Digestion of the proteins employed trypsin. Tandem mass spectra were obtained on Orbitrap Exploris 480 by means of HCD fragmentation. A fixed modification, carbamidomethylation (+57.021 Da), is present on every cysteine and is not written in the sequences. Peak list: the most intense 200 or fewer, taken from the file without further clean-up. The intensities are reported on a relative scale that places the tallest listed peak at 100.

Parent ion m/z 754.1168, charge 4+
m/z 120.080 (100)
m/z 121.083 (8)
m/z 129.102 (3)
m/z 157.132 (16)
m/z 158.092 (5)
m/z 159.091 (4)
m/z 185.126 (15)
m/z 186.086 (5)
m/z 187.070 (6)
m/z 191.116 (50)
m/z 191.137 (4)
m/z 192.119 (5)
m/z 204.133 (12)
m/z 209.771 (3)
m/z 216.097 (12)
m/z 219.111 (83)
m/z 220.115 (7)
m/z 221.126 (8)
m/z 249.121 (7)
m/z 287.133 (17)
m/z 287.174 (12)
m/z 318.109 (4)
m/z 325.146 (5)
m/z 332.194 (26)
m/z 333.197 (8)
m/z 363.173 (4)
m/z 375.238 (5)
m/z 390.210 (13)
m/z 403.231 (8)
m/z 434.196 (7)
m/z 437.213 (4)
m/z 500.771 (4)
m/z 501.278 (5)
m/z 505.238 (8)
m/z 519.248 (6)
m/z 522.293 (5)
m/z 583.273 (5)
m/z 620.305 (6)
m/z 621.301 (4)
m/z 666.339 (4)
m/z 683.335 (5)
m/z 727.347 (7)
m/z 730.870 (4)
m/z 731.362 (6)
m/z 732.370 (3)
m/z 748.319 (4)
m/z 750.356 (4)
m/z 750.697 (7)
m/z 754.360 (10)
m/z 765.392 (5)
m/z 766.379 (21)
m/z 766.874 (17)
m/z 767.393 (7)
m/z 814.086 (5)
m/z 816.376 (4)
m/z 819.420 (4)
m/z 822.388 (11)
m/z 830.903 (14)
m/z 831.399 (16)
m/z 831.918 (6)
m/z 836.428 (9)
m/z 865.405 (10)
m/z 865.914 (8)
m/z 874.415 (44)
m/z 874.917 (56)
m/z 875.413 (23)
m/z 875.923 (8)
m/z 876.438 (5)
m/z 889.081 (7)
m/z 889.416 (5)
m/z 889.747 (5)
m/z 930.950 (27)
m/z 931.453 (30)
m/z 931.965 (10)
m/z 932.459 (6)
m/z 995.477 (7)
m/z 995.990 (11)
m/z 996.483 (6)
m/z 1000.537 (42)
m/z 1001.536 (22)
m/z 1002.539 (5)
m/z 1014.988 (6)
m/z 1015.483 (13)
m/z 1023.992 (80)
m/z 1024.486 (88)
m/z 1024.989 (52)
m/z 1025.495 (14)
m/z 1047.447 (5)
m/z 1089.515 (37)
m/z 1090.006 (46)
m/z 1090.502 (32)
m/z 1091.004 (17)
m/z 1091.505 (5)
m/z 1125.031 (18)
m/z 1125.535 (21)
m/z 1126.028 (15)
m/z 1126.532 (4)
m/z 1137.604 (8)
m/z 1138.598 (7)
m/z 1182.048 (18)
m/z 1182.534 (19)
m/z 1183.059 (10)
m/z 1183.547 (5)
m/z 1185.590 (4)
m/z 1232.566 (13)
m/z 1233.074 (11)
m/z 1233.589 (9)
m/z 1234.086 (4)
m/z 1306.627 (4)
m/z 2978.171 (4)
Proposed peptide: FALAFTNAMGEISEAEGHHPGLLTEWGK (confidence 99%)
Monoisotopic mass: 3012.4440 Da | Share of listed intensity explained: 78% | Backbone bonds with an ion: 21 of 27 | Observed mass: 3012.438 Da | Order taken from the database: F1-A2, G17-H18, P20-L23, G27-K28
Marked peaks: y2 +GK (204.133); y3 +W (390.210); y4 +E (519.248); y5 +T (620.305); y9 (1000.537); y9^2+ (500.771); y10 +H (1137.604); y12^2+ +GH (666.339); y13^2+ +E (730.870); y14^2+ +A (766.379); y15^2+ +E (830.903); y16^2+ +S (874.415); y16^3+ (583.273); y17^2+ +I (930.950); y18^2+ +E (995.477); y19^2+ +G (1023.992); y20^2+ +M (1089.515); y21^2+ +A (1125.031); y21^3+ (750.356); y22^2+ +N (1182.048); y23^2+ +T (1232.566); b2 +FA (219.111); b3 +L (332.194); b4 +A (403.231); b7 +FTN (765.392); b8 +A (836.428); y1-H2O (129.102); y15-NH3^2+ (822.388); y16-H2O^2+ (865.405); y19-H2O^2+ (1014.988); y19-NH3^2+ (1015.483); b20-NH3^2+ (1047.447); a2 (191.116); a4 (375.238); internal AL-CO (157.132); internal NA-CO (158.092); internal AL (185.126); internal NA (186.086); internal GE (187.070); internal TN (216.097); internal FT-CO (221.126); internal FT (249.121); internal TNA (287.133); internal MGE (318.109); internal AFTN (434.196); imm(F) (120.080); imm(W) (159.091); imm(F) M+1 (121.083); a2 M+1 (192.119); b2 M+1 (220.115); b3 M+1 (333.197); y14^2+ M+1 (766.874); y15^2+ M+1 (831.399); y16-H2O^2+ M+1 (865.914); y16^2+ M+1 (874.917); y16^2+ M+2 (875.413); y17^2+ M+1 (931.453); y9 M+1 (1001.536); y9 M+2 (1002.539); y19^2+ M+1 (1024.486); y19^2+ M+2 (1024.989); y19^2+ M+3 (1025.495); y21^2+ M+1 (1125.535); y21^2+ M+2 (1126.028); y21^2+ M+3 (1126.532); y10 M+1 (1138.598); y23^2+ M+1 (1233.074)